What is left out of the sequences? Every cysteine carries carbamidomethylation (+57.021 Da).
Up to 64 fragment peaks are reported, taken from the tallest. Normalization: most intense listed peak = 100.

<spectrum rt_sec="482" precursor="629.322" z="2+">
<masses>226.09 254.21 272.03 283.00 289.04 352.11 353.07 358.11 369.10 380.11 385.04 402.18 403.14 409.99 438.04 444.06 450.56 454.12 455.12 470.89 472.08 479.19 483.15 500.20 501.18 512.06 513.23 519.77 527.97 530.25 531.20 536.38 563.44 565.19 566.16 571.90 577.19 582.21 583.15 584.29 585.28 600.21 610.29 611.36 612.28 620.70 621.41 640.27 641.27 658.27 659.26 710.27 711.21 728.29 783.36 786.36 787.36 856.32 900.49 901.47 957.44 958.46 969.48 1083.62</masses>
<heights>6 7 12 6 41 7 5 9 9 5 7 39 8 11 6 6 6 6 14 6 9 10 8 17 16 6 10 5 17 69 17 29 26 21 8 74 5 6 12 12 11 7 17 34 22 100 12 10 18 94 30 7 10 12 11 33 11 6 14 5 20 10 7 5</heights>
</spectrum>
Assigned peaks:
y2-NH3: 272.03
b3-H2O: 283.00
y2: 289.04
b4: 358.11
y3: 402.18
y3 M+1: 403.14
a5: 444.06
b5-H2O: 454.12
b5-NH3: 455.12
b5: 472.08
y8++: 479.19
y4-NH3: 513.23
y4: 530.25
y4 M+1: 531.20
y9++: 536.38
y10++: 571.90
b6-H2O: 582.21
b6-NH3: 583.15
b6: 600.21
precursor-H2O++: 620.70
y5-H2O: 640.27
y5-NH3: 641.27
y5: 658.27
y5 M+1: 659.26
b7-H2O: 710.27
b7-NH3: 711.21
b7: 728.29
y6: 786.36
y6 M+1: 787.36
b8: 856.32
y7: 900.49
y7 M+1: 901.47
y8: 957.44
y8 M+1: 958.46
b9: 969.48
What it could be: {"DANGNKQQINR": "high"}
PTMs: none
Elemental formula: C49H84N20O19
Share of listed intensity explained: 70%
Source protein: Uncharacterized lipoprotein YgdI (ygdI, P65292)
Neutral mass: 1256.629 Da

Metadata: This one is from Escherichia coli. Recorded for this sample: material: cells. Digestion protease: trypsin. Acquisition: CID on LTQ Orbitrap Elite. The fragment scans are low resolution (about ±0.5 m/z).